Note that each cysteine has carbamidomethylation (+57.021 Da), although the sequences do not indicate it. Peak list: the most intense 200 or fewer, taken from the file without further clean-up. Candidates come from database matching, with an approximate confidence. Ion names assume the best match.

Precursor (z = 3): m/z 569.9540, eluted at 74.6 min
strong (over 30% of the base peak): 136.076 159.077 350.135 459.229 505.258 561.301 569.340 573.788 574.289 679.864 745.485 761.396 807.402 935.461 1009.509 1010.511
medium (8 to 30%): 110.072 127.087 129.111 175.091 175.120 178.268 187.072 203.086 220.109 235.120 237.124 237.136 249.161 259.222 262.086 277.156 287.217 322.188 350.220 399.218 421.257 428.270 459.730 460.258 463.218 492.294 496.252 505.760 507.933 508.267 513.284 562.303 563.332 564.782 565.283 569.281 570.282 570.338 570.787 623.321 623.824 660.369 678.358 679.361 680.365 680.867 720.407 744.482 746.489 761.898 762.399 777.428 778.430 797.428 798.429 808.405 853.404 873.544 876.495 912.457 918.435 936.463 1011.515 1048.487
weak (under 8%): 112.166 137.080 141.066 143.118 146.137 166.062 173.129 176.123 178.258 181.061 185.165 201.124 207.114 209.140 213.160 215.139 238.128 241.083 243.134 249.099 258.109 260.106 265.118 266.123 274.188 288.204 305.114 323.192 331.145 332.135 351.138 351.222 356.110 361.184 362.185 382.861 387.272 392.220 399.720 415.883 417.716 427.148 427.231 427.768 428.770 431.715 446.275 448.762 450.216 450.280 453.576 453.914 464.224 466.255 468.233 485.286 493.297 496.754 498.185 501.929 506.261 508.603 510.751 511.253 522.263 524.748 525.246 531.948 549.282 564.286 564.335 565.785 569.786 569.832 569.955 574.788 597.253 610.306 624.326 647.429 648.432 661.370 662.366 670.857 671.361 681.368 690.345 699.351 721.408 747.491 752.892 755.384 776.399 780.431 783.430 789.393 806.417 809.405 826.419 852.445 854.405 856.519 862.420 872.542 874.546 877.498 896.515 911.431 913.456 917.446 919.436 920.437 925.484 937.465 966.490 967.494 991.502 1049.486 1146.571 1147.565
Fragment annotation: H immonium = 110.072 | Y immonium = 136.076 | Y immonium isotope = 137.080 | a2 = 159.077 | int(VT-28) = 173.129 | y1 = 175.120 | y1 isotope = 176.123 | int(LV-28) = 185.165 | b2 = 187.072 | int(VT) = 201.124 | int(VH-28) = 209.140 | int(LV) = 213.160 | int(HP) = 235.120 | int(VH) = 237.136 | int(YL-28) = 249.161 | int(YL) = 277.156 | b3 = 350.135 | int(LVH) = 350.220 | b3 isotope = 351.138 | int(LVH) isotope = 351.222 | y3 = 361.184 | y3 isotope = 362.185 | y7^2 = 399.218 | y7^2 isotope = 399.720 | y12^3 = 453.576 | y12^3 isotope = 453.914 | y4 = 460.258 | b4 = 463.218 | b4 isotope = 464.224 | y9-18^2 = 496.252 | y9-18^2 isotope = 496.754 | y9^2 = 505.258 | y9^2 isotope = 505.760 | y9^2 2nd isotope = 506.261 | y13^3 = 507.933 | y13^3 isotope = 508.267 | y13^3 2nd isotope = 508.603 | int(YLVH) = 513.284 | b9^2 = 524.748 | b9^2 isotope = 525.246 | y5 = 561.301 | y5 isotope = 562.303 | y10-18^2 = 564.782 | y10-18^2 isotope = 565.283 | y10-18^2 2nd isotope = 565.785 | prec^3 = 569.955 | y10^2 = 573.788 | y10^2 isotope = 574.289 | y10^2 2nd isotope = 574.788 | y11^2 = 623.321 | y11^2 isotope = 623.824 | y11^2 2nd isotope = 624.326 | y6 = 660.369 | y6 isotope = 661.370 | y12-18^2 = 670.857 | y12-18^2 isotope = 671.361 | y12^2 = 679.864 | y12^2 isotope = 680.365 | y12^2 2nd isotope = 680.867 | y12^2 3rd isotope = 681.368 | b6 = 699.351 | y13^2 = 761.396 | y13^2 isotope = 761.898 | y13^2 2nd isotope = 762.399 | y7 = 797.428 | y7 isotope = 798.429 | b8 = 911.431 | y8 = 912.457 | y8 isotope = 913.456 | y9-18 = 991.502 | y9 = 1009.509 | y9 isotope = 1010.511 | y9 2nd isotope = 1011.515 | b9 = 1048.487 | b9 isotope = 1049.486 | y10 = 1146.571 | y10 isotope = 1147.565
Sequence: DAYLVHPDHVTVGER (99%)
Modifications: none
Chemical formula: C75H114N22O24
Theoretical neutral mass: 1706.8376 Da
Mass error: +1.5 ppm
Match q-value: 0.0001
Organism: Rhizobium etli
Measured neutral mass: 1706.840 Da
Stretches of unproven order: D1-A2, G13-E14
Probably co-isolated: AMQEDAAVFR (2+, m/z 569.27): b2 = 203.086 | y2 = 322.188 | b3 = 331.145 | y3 = 421.257 | y4 = 492.294 | y5 = 563.332 | y6 = 678.358 | y7 = 807.402 | y8 = 935.461

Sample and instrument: Material from Rhizobium etli CFN 42 was analysed. Digestion of the proteins employed trypsin. Spectra were acquired by HCD fragmentation; the instrument was LTQ.